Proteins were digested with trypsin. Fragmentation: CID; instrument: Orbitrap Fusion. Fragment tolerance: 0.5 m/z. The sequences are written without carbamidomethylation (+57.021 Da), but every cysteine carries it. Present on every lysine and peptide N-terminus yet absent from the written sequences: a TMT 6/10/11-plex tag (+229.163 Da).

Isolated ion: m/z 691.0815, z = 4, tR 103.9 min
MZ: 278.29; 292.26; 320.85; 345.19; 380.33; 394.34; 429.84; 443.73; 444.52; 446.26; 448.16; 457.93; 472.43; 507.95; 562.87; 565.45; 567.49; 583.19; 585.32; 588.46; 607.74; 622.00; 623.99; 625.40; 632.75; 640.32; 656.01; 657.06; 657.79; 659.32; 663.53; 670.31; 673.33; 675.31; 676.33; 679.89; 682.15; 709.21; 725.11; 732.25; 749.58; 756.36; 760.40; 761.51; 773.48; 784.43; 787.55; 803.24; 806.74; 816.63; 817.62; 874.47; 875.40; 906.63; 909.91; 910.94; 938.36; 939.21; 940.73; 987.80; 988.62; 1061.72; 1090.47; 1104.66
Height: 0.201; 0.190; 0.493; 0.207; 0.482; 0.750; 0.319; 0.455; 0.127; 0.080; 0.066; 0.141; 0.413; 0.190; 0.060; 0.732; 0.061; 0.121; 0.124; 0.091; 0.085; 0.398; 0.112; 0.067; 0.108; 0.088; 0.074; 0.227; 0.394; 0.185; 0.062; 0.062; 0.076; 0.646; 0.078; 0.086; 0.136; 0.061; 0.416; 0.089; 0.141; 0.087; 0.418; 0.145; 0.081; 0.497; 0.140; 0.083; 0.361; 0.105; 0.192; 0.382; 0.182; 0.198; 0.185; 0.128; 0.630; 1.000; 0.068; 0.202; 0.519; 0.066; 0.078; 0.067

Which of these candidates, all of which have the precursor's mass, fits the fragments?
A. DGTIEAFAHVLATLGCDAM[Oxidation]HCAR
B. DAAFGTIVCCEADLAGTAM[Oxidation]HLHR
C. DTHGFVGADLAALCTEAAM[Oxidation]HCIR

Choose C, DTHGFVGADLAALCTEAAM[Oxidation]HCIR.

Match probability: 0.99
Ions assigned:
292.26: b3 2+
320.85: b4 2+
345.19: b1
394.34: b5 2+
443.73: b6 2+
446.26: b2
448.16: y3
472.43: b7 2+
507.95: b8 2+
565.45: b9 2+
583.19: b3
585.32: y4
622.00: b10 2+
632.75: y10 2+
640.32: b4
657.79: b11 2+
659.32: y18 3+
725.11: y12 2+
732.25: y5
749.58: b13 2+
760.40: y13 2+
787.55: b5
803.24: y6
806.74: y22 3+
874.47: y7 or y15 2+
909.91: y16 2+
938.36: y17 2+
987.80: y18 2+
1061.72: y19 2+
1090.47: y20 2+
1104.66: y9